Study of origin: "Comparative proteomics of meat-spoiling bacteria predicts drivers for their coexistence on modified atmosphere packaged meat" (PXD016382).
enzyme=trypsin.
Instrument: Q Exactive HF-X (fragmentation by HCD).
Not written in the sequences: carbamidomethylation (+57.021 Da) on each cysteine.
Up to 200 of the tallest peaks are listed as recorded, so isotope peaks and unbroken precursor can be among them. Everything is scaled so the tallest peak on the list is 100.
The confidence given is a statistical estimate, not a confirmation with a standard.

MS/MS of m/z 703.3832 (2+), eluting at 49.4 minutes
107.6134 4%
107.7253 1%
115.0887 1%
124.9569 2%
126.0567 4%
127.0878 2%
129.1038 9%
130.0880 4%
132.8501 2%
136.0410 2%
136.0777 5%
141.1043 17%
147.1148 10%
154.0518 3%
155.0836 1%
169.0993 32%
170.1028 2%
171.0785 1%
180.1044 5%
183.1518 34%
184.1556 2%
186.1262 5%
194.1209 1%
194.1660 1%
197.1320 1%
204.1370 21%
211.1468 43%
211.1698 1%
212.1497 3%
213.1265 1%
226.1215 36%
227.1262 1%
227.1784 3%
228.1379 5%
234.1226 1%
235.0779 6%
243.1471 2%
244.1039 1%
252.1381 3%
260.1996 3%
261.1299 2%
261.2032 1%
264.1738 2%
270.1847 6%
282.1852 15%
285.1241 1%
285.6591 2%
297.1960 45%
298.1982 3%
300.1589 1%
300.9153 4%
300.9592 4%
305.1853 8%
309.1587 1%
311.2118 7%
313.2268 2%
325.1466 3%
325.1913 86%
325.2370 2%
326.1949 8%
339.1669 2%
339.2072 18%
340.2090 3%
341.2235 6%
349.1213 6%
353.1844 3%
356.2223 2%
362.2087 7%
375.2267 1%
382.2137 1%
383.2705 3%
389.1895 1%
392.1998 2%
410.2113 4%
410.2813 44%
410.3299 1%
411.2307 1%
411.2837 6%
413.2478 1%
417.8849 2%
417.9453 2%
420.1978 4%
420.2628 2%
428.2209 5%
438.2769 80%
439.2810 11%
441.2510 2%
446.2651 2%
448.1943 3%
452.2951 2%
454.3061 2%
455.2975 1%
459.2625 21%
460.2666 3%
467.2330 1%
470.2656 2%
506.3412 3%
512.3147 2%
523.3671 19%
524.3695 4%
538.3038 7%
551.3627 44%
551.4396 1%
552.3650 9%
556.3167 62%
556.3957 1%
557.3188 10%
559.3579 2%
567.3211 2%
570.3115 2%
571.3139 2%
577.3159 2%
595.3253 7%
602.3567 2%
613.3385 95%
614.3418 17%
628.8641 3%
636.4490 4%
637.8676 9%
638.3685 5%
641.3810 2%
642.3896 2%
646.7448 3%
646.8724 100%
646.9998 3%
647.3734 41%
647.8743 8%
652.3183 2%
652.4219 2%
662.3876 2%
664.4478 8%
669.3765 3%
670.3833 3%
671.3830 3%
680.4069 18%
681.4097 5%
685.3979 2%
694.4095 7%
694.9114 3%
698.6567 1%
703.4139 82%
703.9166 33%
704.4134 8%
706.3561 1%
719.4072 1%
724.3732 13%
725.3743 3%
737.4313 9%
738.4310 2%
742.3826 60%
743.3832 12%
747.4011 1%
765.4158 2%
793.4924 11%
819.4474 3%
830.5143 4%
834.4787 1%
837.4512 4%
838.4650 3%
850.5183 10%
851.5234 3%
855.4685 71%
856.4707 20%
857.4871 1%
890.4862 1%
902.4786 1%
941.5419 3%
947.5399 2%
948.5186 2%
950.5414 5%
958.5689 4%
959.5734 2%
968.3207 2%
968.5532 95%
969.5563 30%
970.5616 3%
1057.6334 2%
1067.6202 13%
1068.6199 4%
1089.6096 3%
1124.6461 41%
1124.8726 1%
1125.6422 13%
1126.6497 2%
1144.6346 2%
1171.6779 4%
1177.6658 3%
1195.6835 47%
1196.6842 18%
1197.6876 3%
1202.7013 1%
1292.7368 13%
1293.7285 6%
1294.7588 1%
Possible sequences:
1) SM[Oxidation]NVQTGLLADIK [strong]
PTMs: oxidation on M2 | Formula: C59H104N16O21S | Theoretical neutral mass: 1404.7283 Da | Explained intensity: 4% | Bond coverage: 9 of 12 | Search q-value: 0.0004 | Protein: Alanine--tRNA ligase (alaS, A0AAW9K365) | Residues: 443-455
Explained peaks:
- y1, 147.1148
- y2, 260.1996
- y3, 375.2267
- y4, 446.2651
- y5, 559.3579
- y8, 830.5143
- y9, 958.5689
- y10, 1057.6334
- y11, 1171.6779
- b2, 235.0779
- b3, 349.1213
- b4, 448.1943
- y1-H2O, 129.1038
- y1-NH3, 130.0880
- y7-H2O++, 356.2223
- y9-NH3, 941.5419
- b2-CH4SO, 171.0785
- b3-CH4SO, 285.1241
- a4, 420.1978
- parent-CH4SO++, 671.3830
- y2 M+1, 261.2032
- y9 M+1, 959.5734
Probable second peptide in the scan: IPAGVLLEGPPGTGK [z=2] - y2 204.1370, b2 211.1468, b3 282.1852, y3 305.1853, b4 339.2072, y4 362.2087, b5 438.2769, y5 459.2625, b6 551.3627, y6 556.3167, y7 613.3385, b7 664.4478, y8 742.3826, b8 793.4924, b9 850.5183, y9 855.4685, y10 968.5532, y11 1067.6202, y12 1124.6461, y13 1195.6835, b13 1202.7013, y14 1292.7368